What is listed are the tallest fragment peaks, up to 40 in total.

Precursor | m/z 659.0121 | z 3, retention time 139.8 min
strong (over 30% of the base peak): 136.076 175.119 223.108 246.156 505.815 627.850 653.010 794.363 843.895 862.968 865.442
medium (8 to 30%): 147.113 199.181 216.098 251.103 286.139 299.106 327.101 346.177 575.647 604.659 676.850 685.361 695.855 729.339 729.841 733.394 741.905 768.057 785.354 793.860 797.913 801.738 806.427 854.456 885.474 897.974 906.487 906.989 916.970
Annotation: {"175.119": "y1 +R", "246.156": "y2 +A", "505.815": "y8^2+", "627.850": "y10^2+ +ED", "685.361": "y11^2+ +D", "741.905": "y12^2+ +I", "806.427": "y13^2+ +E", "862.968": "y14^2+ +L", "575.647": "y14^3+", "906.487": "y15^2+ +S", "604.659": "y15^3+", "251.103": "b2 +YS", "695.855": "b11^2+", "865.442": "b14^2+ +PLE", "676.850": "y11-NH3^2+", "733.394": "y12-NH3^2+", "797.913": "y13-NH3^2+", "854.456": "y14-NH3^2+", "897.974": "y15-NH3^2+", "346.177": "b3-H2O", "223.108": "a2", "653.010": "precursor-H2O^3+", "136.076": "Imm-Y", "906.989": "y15^2+ iso1"}
Top candidate: YSLEIDEDLRRPLEAR
Certainty: high
Not ruled out: none close
Mods: none | Chemical formula: C85H139N25O29 | Calculated monoisotopic mass: 1974.0171 Da | Matched intensity: 68% | Bond coverage: 10 of 15 | Precursor neutral mass: 1974.014 Da | Order not shown by the fragments: E7-D8, L9-R11, P12-E14

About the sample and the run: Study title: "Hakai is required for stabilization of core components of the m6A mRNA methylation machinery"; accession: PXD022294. Sample organism: Drosophila melanogaster. Sample details: strain: S2R+; material: cells; genotype: control knockdown (lacZ dsRNA). The proteins underwent trypsin digestion. Instrument and fragmentation method: Q Exactive Plus, HCD.